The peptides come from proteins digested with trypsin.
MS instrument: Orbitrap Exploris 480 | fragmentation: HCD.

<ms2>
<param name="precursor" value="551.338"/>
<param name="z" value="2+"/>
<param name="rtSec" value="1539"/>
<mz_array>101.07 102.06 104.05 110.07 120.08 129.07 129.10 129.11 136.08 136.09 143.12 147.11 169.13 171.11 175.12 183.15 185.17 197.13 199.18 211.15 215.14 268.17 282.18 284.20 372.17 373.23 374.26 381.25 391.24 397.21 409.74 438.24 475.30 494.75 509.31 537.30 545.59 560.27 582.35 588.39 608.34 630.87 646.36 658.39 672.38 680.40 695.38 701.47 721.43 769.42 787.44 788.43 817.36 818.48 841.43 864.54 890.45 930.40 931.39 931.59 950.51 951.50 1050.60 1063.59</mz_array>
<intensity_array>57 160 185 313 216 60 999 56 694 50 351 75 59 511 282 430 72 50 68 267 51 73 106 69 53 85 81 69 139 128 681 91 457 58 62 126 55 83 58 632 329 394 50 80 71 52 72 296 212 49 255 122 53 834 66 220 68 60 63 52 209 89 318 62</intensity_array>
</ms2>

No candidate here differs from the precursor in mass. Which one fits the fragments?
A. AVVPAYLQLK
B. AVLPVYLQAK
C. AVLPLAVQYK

Choose C, AVLPLAVQYK. Number of matched b and y ions: 2 for A, 7 for B and 10 for C.

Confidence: 0.99
Ion assignments: 129.10 = y1-H2O; 818.48 = y7; 136.08 = Y immonium; 409.74 = y7^2; 171.11 = b2; 143.12 = a2; 608.34 = y5; 721.43 = y6; 537.30 = y4; 282.18 = PLA internal; 438.24 = y3; 147.11 = y1; 672.38 = PLAVQY internal; 381.25 = b4; 284.20 = b3; 509.31 = PLAVQ internal; 101.07 = Q immonium
Probably co-isolated: KYVPLGEYLLTAKR (3+, m/z 550.99): 175.12 = y1; 391.24 = b3; 475.30 = y4; 588.39 = y5; 701.47 = y6; 787.44 = b7; 864.54 = y7; 950.51 = b8; 1050.60 = y9; 1063.59 = b9